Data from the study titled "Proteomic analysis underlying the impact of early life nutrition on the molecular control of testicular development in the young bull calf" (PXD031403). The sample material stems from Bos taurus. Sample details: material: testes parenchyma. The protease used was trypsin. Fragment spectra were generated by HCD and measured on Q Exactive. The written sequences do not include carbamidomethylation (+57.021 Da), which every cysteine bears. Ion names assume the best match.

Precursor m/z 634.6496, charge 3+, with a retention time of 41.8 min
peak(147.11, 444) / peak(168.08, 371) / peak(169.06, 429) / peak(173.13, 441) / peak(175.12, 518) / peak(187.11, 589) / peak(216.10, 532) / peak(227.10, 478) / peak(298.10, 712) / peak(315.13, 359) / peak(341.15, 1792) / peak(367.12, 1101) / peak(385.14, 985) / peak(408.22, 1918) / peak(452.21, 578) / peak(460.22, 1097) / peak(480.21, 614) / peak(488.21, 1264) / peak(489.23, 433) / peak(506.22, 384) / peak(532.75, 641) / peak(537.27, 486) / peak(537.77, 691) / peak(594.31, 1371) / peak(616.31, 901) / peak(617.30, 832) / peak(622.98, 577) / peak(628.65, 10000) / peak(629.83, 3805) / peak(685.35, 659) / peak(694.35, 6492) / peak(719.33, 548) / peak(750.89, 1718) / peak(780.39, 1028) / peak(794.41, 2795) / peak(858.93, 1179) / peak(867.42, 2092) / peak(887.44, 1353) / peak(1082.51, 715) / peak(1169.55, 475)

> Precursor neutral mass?
Subtract 1.00728 from the m/z and multiply the result by 3: 1900.927 Da.

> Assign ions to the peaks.
175.12 y1 +R | 719.33 y6 | 537.77 y9++ +RAQ | 594.31 y10++ +L | 629.83 y11++ +A | 694.35 y12++ +E | 750.89 y13++ +L | 794.41 y14++ +S | 858.93 y15++ +E | 887.44 y16++ +G | 315.13 b3 +QGE | 685.35 y12-H2O++ | 168.08 b2-H2O | 169.06 b2-NH3 | 298.10 b3-NH3 | 385.14 b4-NH3 | 628.65 p-H2O+++ | 216.10 internal-QS

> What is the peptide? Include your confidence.
QGESLEALRAQSEEQAR
Conf.: secure
Alternative assignments: n/a

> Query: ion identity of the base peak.
That's p-H2O+++ at m/z 628.65, in other words the whole peptide after loss of water.

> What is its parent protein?
Cytoskeleton associated protein 4 (CKAP4, F1ME65), residues 420 to 436.

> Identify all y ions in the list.
y1, y6, y9, y10, y11, y12, y13, y14, y15 and y16.

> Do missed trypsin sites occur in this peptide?
Yes, 1: after R9.